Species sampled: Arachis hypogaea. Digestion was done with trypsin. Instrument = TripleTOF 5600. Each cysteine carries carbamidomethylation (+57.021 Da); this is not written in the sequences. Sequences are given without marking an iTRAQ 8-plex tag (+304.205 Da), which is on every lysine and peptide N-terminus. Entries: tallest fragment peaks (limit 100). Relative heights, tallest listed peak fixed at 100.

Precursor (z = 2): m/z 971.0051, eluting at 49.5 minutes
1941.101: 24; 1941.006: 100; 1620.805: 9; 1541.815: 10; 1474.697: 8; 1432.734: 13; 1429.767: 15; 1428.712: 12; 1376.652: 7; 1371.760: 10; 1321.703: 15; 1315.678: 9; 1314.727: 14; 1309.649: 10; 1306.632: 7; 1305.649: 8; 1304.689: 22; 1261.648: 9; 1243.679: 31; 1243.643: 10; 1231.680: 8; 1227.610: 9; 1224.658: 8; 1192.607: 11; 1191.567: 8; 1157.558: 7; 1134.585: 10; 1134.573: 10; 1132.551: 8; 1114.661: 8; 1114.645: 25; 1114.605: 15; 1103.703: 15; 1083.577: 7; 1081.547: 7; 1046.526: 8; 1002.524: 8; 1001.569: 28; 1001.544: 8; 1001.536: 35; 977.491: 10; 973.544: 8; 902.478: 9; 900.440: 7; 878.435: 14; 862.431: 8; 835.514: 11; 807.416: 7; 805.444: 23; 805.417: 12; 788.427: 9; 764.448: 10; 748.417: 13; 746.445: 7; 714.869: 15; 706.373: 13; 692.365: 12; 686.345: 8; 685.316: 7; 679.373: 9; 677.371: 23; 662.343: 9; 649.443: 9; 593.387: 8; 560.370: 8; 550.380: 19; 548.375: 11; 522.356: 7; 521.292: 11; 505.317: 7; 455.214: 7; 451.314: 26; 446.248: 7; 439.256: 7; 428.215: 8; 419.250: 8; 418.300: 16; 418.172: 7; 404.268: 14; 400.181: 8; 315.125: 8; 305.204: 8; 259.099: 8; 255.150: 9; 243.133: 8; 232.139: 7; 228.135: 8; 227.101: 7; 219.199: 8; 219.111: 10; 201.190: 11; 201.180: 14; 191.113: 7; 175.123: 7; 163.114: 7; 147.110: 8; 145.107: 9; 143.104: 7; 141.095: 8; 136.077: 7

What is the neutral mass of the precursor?
Neutral mass = 2 × (m/z − 1.00728) = 1939.996 Da.

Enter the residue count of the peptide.
Number of residues: 17.

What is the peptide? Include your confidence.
{"SIGDAGPVIEAGGIFAY": "almost certain, 98%"}

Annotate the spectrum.
  136.08 Y immonium
  400.18 y3
  677.37 b4
  748.42 b5
  805.44 b6
  902.48 b7
  1001.57 b8
  1114.65 b9
  1243.68 b10
  1314.73 b11
  1371.76 b12

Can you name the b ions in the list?
b4, b5, b6, b7, b8, b9, b10, b11 and b12.

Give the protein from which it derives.
3-isopropylmalate dehydratase (DS421_19g637470, A0A6B9V4X4), residues 230 to 246; the same sequence is also encoded elsewhere (other genes: 1).

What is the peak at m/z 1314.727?
m/z: 1314.727 | Ion: b11 | Description: the first 11 residues (SIGDAGPVIEA), charge 1+